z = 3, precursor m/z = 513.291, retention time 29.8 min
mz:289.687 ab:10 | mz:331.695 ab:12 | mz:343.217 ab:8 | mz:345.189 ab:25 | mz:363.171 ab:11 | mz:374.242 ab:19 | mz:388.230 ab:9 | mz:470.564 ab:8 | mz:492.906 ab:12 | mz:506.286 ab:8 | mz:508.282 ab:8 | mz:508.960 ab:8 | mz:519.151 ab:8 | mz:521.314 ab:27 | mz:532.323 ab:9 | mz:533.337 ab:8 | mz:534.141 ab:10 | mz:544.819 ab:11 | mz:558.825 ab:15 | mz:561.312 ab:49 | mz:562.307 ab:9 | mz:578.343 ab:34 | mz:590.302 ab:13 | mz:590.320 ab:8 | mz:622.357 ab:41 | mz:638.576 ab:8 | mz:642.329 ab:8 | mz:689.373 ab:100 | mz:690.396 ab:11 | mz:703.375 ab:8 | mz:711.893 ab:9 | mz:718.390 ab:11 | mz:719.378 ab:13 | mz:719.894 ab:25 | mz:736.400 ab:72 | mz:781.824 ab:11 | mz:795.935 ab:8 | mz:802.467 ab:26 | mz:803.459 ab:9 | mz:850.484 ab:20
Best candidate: VSRAFQINTFNLK, 99%
Theoretical neutral mass: 1536.8413 Da | Matched intensity: 57% | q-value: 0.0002 | Taxon: Mus musculus | Precursor neutral mass: 1536.851 Da | Order not shown by the fragments: S2-F5, N11-K13
Ion assignments: 345.189 -> b6 2+, 374.242 -> y3, 521.314 -> y4, 561.312 -> b5, 622.357 -> y5, 689.373 -> b6, 718.390 -> y6-H2O, 719.378 -> y6-NH3, 719.894 -> y12 2+, 736.400 -> y6, 802.467 -> b7

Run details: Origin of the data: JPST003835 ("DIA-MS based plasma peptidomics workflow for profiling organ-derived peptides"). Source organism: Mus musculus. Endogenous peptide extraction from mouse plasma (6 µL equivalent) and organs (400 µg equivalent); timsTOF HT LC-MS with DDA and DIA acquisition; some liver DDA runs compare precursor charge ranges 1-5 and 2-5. These are peptides measured without any protease digest. Analysis was carried out on timsTOF HT.